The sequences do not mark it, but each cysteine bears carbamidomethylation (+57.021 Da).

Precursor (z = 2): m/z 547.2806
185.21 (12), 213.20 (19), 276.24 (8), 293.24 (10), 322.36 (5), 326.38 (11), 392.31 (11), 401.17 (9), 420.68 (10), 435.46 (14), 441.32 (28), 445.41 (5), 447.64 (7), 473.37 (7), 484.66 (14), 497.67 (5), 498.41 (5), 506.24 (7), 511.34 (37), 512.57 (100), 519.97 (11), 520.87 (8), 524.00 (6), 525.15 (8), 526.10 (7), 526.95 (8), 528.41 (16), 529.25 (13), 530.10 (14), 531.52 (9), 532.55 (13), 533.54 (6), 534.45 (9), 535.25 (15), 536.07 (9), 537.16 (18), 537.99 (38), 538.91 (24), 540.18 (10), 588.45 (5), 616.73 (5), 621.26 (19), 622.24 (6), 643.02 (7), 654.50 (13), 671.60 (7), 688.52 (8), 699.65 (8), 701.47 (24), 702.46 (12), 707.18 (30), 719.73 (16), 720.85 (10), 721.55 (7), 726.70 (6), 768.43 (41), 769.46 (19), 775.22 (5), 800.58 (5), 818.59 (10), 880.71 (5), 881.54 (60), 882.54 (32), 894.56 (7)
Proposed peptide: VLLFDDDTR
Certainty: 99%
Not ruled out: none
Modified residues: none; Molecular formula: C48H76N12O17; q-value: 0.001; Observed mass: 1092.547 Da
Fragment ions: 276.24 is y2 +TR, 506.24 is y4 +DD, 621.26 is y5 +D, 768.43 is y6 +F, 881.54 is y7 +L, 441.32 is y7²⁺, 213.20 is b2 +VL, 326.38 is b3 +L, 473.37 is b4 +F, 588.45 is b5 +D, 818.59 is b7 +DD, 800.58 is b7-H2O, 185.21 is a2, 445.41 is a4, 537.99 is parent-H2O²⁺, 622.24 is y5+i, 769.46 is y6+i, 882.54 is y7+i

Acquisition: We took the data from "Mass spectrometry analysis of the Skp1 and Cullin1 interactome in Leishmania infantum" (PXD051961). Species: Leishmania infantum. Sample conditions: material: promastigote cells; genotype: 3xmyc-mCherry::CUL1 tagged; treatment: anti-myc pull-down, bait CUL1; extract: anti-myc immunoprecipitate, on-bead tryptic digest. Digestion protease: trypsin. Measured on LTQ Orbitrap Velos (CID). Fragment tolerance: 0.5 m/z.